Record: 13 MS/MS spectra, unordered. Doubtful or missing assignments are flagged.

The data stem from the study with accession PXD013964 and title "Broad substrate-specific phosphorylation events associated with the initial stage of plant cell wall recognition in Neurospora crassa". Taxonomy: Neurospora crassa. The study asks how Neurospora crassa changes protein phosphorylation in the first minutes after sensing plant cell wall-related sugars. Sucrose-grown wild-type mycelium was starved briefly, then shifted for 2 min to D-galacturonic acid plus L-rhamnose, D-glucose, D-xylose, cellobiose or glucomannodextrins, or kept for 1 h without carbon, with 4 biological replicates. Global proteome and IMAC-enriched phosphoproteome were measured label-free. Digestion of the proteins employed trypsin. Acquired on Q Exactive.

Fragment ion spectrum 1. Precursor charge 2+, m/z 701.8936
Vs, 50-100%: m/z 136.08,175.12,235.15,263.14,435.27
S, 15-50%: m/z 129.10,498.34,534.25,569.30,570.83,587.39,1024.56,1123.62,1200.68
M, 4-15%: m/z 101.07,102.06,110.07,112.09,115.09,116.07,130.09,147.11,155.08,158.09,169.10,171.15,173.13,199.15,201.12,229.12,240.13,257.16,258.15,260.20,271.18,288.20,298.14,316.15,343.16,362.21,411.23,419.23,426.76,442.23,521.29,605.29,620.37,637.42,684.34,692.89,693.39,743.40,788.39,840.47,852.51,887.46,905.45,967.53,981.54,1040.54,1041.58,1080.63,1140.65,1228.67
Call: YVVGDNTRPILR (prob. 0.99)
Monoisotopic mass: 1401.7728 Da
Explained intensity: 70%
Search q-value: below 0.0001
Assignments:
  175.12 y(1)
  288.20 y(2)
  498.34 y(4)
  435.27 y(7)^2+
  1041.58 y(9)
  521.29 y(9)^2+
  1140.65 y(10)
  570.83 y(10)^2+
  620.37 y(11)^2+
  263.14 b(2)
  362.21 b(3)
  419.23 b(4)
  534.25 b(5)
  905.45 b(8)
  1228.67 b(11)
  158.09 y(1)-NH3
  271.18 y(2)-NH3
  637.42 y(5)-NH3
  852.51 y(7)-NH3
  426.76 y(7)-NH3^2+
  967.53 y(8)-NH3
  1024.56 y(9)-NH3
  1123.62 y(10)-NH3
  235.15 a(2)
  1200.68 a(11)
  692.89 parent-H2O^2+
  693.39 parent-NH3^2+
  171.15 internal-VV-CO
  199.15 internal-VV
  112.09 Imm-R-NH3
  136.08 Imm-Y

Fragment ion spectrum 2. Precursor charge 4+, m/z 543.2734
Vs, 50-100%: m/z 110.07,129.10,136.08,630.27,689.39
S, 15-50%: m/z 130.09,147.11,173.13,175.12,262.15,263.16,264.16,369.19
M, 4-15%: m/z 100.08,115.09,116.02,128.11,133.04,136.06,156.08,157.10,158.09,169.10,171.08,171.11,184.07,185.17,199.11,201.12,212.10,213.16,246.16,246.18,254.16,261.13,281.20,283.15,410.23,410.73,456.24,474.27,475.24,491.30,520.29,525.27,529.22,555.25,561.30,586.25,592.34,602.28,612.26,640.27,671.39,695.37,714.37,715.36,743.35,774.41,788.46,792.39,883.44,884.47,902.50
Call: RPDC[Carbamidomethyl]TLATTDHNVPTTSRK (prob. 0.99)
Monoisotopic mass: 2169.0597 Da
Explained intensity: 48%
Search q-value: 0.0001
Assignments:
  147.11 y(1)
  491.30 y(4)
  592.34 y(5)
  689.39 y(6)
  788.46 y(7)
  902.50 y(8)
  520.29 y(9)^2+
  714.37 y(13)^2+
  254.16 b(2)
  369.19 b(3)
  529.22 b(4)
  630.27 b(5)
  743.35 b(6)
  129.10 y(1)-H2O
  130.09 y(1)-NH3
  474.27 y(4)-NH3
  671.39 y(6)-H2O
  612.26 b(5)-H2O
  110.07 Imm-H
  133.04 Imm-C(cam)

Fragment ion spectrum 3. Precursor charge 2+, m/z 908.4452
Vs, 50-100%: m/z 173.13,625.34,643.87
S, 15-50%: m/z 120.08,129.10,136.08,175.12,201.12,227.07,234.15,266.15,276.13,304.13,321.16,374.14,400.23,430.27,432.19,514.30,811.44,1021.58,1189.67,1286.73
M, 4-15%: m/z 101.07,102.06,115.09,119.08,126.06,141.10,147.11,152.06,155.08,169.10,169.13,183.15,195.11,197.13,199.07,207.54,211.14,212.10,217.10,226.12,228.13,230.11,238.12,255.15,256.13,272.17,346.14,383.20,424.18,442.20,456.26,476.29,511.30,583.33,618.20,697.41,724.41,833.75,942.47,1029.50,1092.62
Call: S[Phospho]SFQPPAPISVPQPQR (prob. 0.55) / SS[Phospho]FQPPAPISVPQPQR (prob. 0.45)
The peaks do not settle the modification site.
Assignments for the first candidate:
  175.12 y(1)
  400.23 y(3)
  625.34 y(5)
  724.41 y(6)
  811.44 y(7)
  1021.58 y(9)
  511.30 y(9)^2+
  1092.62 y(10)
  1189.67 y(11)
  1286.73 y(12)
  643.87 y(12)^2+
  383.20 y(3)-NH3
  304.13 b(3)-H3PO4
  432.19 b(4)-H3PO4
  266.15 internal-PPA
  476.29 internal-PPAPI
  101.07 Imm-Q
  120.08 Imm-F

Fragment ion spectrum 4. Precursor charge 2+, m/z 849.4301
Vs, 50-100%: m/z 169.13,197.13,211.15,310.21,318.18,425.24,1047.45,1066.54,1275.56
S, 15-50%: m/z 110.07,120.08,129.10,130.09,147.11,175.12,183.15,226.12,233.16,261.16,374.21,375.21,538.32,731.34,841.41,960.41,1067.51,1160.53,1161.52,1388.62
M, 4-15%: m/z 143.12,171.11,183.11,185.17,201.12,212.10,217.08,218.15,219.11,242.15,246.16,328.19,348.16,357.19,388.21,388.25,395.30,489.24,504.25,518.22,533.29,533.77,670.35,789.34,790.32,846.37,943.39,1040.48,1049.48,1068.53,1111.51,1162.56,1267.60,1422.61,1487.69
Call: IPVIDISNDNQDQAR (prob. 0.99)
Monoisotopic mass: 1696.8380 Da
Explained intensity: 43%
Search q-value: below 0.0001
Assignments:
  175.12 y(1)
  246.16 y(2)
  374.21 y(3)
  489.24 y(4)
  731.34 y(6)
  846.37 y(7)
  960.41 y(8)
  1047.45 y(9)
  1160.53 y(10)
  1275.56 y(11)
  1388.62 y(12)
  1487.69 y(13)
  211.15 b(2)
  310.21 b(3)
  538.32 b(5)
  357.19 y(3)-NH3
  943.39 y(8)-NH3
  183.15 a(2)
  328.19 internal-VID
  425.24 internal-PVID

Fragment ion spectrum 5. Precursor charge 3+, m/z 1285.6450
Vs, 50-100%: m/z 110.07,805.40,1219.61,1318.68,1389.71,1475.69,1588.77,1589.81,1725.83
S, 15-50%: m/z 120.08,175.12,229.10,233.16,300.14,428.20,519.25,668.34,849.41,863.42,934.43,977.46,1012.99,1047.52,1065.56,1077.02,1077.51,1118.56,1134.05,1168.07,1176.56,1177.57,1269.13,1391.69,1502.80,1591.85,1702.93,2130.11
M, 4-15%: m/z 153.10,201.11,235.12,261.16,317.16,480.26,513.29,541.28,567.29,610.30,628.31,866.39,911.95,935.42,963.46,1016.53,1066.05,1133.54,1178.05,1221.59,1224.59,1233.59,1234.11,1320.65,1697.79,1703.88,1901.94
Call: FIEELIDRC[Carbamidomethyl]PSDLHPMAQLSLAVTALEHTSSFAR (prob. 0.99)
Monoisotopic mass: 3853.9131 Da
Explained intensity: 82%
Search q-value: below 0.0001
Assignments:
  175.12 y(1)
  480.26 y(4)
  567.29 y(5)
  668.34 y(6)
  805.40 y(7)
  934.43 y(8)
  1047.52 y(9)
  1118.56 y(10)
  1219.61 y(11)
  610.30 y(11)^2+
  1318.68 y(12)
  1389.71 y(13)
  1502.80 y(14)
  1589.81 y(15)
  1702.93 y(16)
  2130.11 y(20)
  1065.56 y(20)^2+
  261.16 b(2)
  519.25 b(4)
  1016.53 b(8)
  1176.56 b(9)
  1475.69 b(12)
  1588.77 b(13)
  1725.83 b(14)
  863.42 b(14)^2+
  911.95 b(15)^2+
  977.46 b(16)^2+
  1012.99 b(17)^2+
  1077.02 b(18)^2+
  1133.54 b(19)^2+
  1233.59 b(21)^2+
  1269.13 b(22)^2+
  628.31 b(10)-H2O^2+
  1168.07 b(20)-H2O^2+
  1224.59 b(21)-H2O^2+
  233.16 a(2)
  201.11 internal-PM-CO
  229.10 internal-PM
  235.12 internal-HP
  300.14 internal-PMA
  428.20 internal-PMAQ
  541.28 internal-PMAQL
  110.07 Imm-H
  120.08 Imm-F

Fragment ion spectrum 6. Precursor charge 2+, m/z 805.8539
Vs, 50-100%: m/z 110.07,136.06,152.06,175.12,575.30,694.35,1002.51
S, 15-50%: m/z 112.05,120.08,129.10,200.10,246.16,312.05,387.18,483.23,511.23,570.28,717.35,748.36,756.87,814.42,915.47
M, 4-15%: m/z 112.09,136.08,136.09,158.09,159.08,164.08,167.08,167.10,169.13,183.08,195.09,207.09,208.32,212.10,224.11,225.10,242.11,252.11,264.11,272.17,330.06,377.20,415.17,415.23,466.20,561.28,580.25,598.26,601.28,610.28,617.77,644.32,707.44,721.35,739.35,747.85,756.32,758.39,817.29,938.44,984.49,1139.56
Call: ASTNHSTGLS[Phospho]PTMAR (prob. 0.99)
Monoisotopic mass: 1609.6920 Da
Explained intensity: 48%
Assignments:
  175.12 y(1)
  246.16 y(2)
  377.20 y(3)
  575.30 y(5)
  159.08 b(2)
  511.23 b(5)
  598.26 b(6)
  756.32 b(8)
  158.09 y(1)-NH3
  644.32 y(6)-H3PO4
  814.42 y(8)-H3PO4
  915.47 y(9)-H3PO4
  1002.51 y(10)-H3PO4
  1139.56 y(11)-H3PO4
  570.28 y(11)-H3PO4^2+
  721.35 y(14)-H3PO4^2+
  242.11 b(3)-H2O
  580.25 b(6)-H2O
  938.44 b(10)-H3PO4
  483.23 a(5)
  756.87 parent-H3PO4^2+
  207.09 internal-HS-H2O
  224.11 internal-NH-CO
  225.10 internal-HS
  252.11 internal-NH
  110.07 Imm-H
  112.09 Imm-R-NH3

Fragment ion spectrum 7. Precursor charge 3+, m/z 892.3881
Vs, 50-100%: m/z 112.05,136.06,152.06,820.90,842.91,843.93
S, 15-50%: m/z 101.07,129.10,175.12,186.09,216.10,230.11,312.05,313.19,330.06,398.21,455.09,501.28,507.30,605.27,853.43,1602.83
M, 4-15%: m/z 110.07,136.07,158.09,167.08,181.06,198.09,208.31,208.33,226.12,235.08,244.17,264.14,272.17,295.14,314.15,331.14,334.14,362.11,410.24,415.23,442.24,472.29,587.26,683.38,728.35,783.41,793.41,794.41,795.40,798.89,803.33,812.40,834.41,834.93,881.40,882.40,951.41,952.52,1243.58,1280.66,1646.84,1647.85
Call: AMQM[Oxidation]GGPGGPPGGGSGQGQVTNMPPS[Phospho]PK (prob. 0.75) / AM[Oxidation]QMGGPGGPPGGGSGQGQVTNMPPS[Phospho]PK (prob. 0.10)
The peaks do not settle the modification site.
Assignments for the first candidate:
  244.17 y(2)
  605.27 y(5)
  951.41 y(8)
  803.33 b(9)
  129.10 y(1)-H2O
  313.19 y(3)-H3PO4
  410.24 y(4)-H3PO4
  507.30 y(5)-H3PO4
  587.26 y(5)-H2O
  853.43 y(8)-H3PO4
  101.07 Imm-Q

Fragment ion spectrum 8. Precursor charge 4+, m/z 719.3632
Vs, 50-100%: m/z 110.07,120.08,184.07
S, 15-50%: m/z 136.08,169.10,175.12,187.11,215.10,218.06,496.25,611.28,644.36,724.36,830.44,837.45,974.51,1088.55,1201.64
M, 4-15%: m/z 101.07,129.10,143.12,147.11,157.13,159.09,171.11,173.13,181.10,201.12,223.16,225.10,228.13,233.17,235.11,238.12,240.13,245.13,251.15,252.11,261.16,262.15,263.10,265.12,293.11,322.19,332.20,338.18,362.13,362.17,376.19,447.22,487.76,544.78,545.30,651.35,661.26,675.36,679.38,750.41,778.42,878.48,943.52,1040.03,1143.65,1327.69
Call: VDFLALHSYGTDGPTVLNHLLDAYSR (prob. 0.99)
Monoisotopic mass: 2873.4348 Da
Explained intensity: 68%
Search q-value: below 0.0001
Assignments:
  175.12 y(1)
  262.15 y(2)
  496.25 y(4)
  611.28 y(5)
  724.36 y(6)
  837.45 y(7)
  974.51 y(8)
  487.76 y(8)^2+
  1088.55 y(9)
  544.78 y(9)^2+
  1201.64 y(10)
  778.42 y(14)^2+
  215.10 b(2)
  362.17 b(3)
  245.13 y(2)-NH3
  187.11 a(2)
  173.13 internal-TV-CO
  201.12 internal-TV
  223.16 internal-LH-CO
  225.10 internal-HS
  228.13 internal-LN
  233.17 internal-FL-CO
  235.11 internal-AY
  251.15 internal-LH
  252.11 internal-NH
  261.16 internal-FL
  263.10 internal-DF
  322.19 internal-ALH
  332.20 internal-FLA
  338.18 internal-LHS
  376.19 internal-DFL
  447.22 internal-DFLA
  110.07 Imm-H
  120.08 Imm-F
  136.08 Imm-Y

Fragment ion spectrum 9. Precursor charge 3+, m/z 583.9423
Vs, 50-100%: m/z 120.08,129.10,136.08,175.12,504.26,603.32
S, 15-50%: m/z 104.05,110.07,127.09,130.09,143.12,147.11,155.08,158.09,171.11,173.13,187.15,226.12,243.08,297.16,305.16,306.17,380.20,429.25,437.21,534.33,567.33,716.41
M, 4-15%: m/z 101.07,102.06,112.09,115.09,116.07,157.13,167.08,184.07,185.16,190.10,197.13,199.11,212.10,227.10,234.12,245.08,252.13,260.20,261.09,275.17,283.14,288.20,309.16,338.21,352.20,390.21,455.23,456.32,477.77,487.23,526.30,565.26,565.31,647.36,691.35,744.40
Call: GLDM[Oxidation]QSAEDAIVNNTR (prob. 0.90)
Monoisotopic mass: 1748.7999 Da
Explained intensity: 31%
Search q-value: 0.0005
Assignments:
  175.12 y(1)
  390.21 y(3)
  504.26 y(4)
  603.32 y(5)
  716.41 y(6)
  171.11 b(2)
  158.09 y(1)-NH3
  487.23 y(4)-NH3
  143.12 a(2)
  101.07 Imm-Q
  102.06 Imm-E
  104.05 Imm-M
  112.09 Imm-R-NH3

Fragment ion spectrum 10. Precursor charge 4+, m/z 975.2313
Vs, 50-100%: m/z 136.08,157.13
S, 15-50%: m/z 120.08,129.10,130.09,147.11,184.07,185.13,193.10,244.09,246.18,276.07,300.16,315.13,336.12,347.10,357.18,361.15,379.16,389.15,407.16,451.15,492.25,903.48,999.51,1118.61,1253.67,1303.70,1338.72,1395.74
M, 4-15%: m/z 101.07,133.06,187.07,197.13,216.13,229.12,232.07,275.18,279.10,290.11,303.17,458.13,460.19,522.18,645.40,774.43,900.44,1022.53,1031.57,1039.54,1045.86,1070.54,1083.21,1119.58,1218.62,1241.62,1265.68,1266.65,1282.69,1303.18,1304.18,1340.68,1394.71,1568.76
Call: IADGYDQAC[Carbamidomethyl]DIAVAELDRISDVIEFSKEETANLVK (prob. 0.99)
Monoisotopic mass: 3896.8990 Da
Explained intensity: 72%
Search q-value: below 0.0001
Assignments:
  147.11 y(1)
  246.18 y(2)
  645.40 y(6)
  774.43 y(7)
  903.48 y(8)
  1031.57 y(9)
  1118.61 y(10)
  1265.68 y(11)
  1394.71 y(12)
  1039.54 y(18)^2+
  1253.67 y(22)^2+
  1303.18 y(23)^2+
  1338.72 y(24)^2+
  1045.86 y(28)^3+
  185.13 b(2)
  300.16 b(3)
  357.18 b(4)
  129.10 y(1)-H2O
  130.09 y(1)-NH3
  157.13 a(2)
  187.07 internal-AD
  216.13 internal-SK
  229.12 internal-DI
  232.07 internal-AC[Carbamidomethyl]
  244.09 internal-DQ
  276.07 internal-C[Carbamidomethyl]D
  279.10 internal-YD
  315.13 internal-DQA
  336.12 internal-DGY
  347.10 internal-AC[Carbamidomethyl]D
  389.15 internal-C[Carbamidomethyl]DI
  407.16 internal-YDQ
  451.15 internal-DGYD
  460.19 internal-AC[Carbamidomethyl]DI
  492.25 internal-EFSK
  101.07 Imm-Q
  120.08 Imm-F
  136.08 Imm-Y

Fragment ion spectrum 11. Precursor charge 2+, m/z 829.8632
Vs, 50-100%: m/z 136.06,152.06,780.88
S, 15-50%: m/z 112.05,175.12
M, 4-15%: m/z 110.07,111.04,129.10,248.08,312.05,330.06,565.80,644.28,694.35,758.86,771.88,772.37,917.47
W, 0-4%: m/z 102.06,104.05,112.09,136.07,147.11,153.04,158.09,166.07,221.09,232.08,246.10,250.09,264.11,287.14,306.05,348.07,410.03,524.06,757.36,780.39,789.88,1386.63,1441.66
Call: MS[Phospho]TEGRPTTSQVER (prob. 0.40) / MST[Phospho]EGRPTTSQVER (prob. 0.20)
The peaks do not settle the modification site.
Assignments for the first candidate:
  175.12 y(1)
  917.47 y(8)
  565.80 y(10)^2+
  158.09 y(1)-NH3
  287.14 y(2)-NH3
  644.28 b(6)-H3PO4
  1386.63 b(13)-H3PO4
  780.88 parent-H3PO4^2+
  102.06 Imm-E
  104.05 Imm-M
  112.09 Imm-R-NH3

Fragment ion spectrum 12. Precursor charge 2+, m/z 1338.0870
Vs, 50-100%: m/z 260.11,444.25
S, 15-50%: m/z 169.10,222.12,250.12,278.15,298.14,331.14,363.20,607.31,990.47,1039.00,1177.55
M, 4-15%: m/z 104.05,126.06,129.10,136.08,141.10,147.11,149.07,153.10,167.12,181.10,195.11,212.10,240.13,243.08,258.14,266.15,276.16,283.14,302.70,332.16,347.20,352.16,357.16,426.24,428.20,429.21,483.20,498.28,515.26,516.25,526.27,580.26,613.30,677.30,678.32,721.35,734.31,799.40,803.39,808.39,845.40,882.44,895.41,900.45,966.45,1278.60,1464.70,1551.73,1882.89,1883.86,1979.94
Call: MQAST[Phospho]PPPAYSSVTPNASSNYPAEK (prob. 0.70) / MQAS[Phospho]TPPPAYSSVTPNASSNYPAEK (prob. 0.25)
The peaks do not settle the modification site.
Assignments for the first candidate:
  147.11 y(1)
  276.16 y(2)
  347.20 y(3)
  444.25 y(4)
  607.31 y(5)
  721.35 y(6)
  808.39 y(7)
  895.41 y(8)
  966.45 y(9)
  1177.55 y(11)
  1278.60 y(12)
  1464.70 y(14)
  1551.73 y(15)
  1882.89 y(18)
  1979.94 y(19)
  990.47 y(19)^2+
  1039.00 y(20)^2+
  260.11 b(2)
  331.14 b(3)
  129.10 y(1)-H2O
  258.14 y(2)-H2O
  426.24 y(4)-H2O
  243.08 b(2)-NH3
  141.10 internal-PA-CO
  167.12 internal-PP-CO
  169.10 internal-PA
  195.11 internal-PP
  212.10 internal-PN
  266.15 internal-PPA
  283.14 internal-PNA
  298.14 internal-PAE
  363.20 internal-PPPA
  429.21 internal-PPAY
  526.27 internal-PPPAY
  613.30 internal-PPPAYS
  104.05 Imm-M
  136.08 Imm-Y

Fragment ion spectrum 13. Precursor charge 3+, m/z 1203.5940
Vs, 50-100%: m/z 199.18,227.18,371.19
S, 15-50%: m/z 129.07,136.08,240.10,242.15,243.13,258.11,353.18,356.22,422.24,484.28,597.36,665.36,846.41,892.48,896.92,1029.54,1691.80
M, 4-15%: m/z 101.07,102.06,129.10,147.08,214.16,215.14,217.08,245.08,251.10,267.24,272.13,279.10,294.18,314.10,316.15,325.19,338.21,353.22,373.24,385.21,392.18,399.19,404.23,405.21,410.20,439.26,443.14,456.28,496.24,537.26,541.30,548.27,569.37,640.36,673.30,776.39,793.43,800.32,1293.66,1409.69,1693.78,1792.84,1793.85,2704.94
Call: ILEQLGVDYIDESEVLTPADDTYHVQKDQFK (prob. 0.90)
Monoisotopic mass: 3607.7570 Da
Explained intensity: 85%
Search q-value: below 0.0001
Assignments:
  294.18 y(2)
  422.24 y(3)
  537.26 y(4)
  665.36 y(5)
  793.43 y(6)
  892.48 y(7)
  1029.54 y(8)
  1293.66 y(10)
  1691.80 y(14)
  846.41 y(14)^2+
  1792.84 y(15)
  896.92 y(15)^2+
  227.18 b(2)
  356.22 b(3)
  484.28 b(4)
  597.36 b(5)
  129.10 y(1)-H2O
  404.23 y(3)-H2O
  405.21 y(3)-NH3
  776.39 y(6)-NH3
  338.21 b(3)-H2O
  199.18 a(2)
  456.28 a(4)
  214.16 internal-QL-CO
  215.14 internal-LT
  217.08 internal-ES
  240.10 internal-EQ-H2O
  242.15 internal-QL
  243.13 internal-LE
  245.08 internal-DE
  251.10 internal-DY-CO
  258.11 internal-EQ
  272.13 internal-GVD
  279.10 internal-DY
  316.15 internal-SEV
  353.18 internal-LEQ-H2O
  371.19 internal-LEQ
  385.21 internal-LGVD
  392.18 internal-DYI
  101.07 Imm-Q
  102.06 Imm-E
  136.08 Imm-Y
  1793.85 y(15) iso1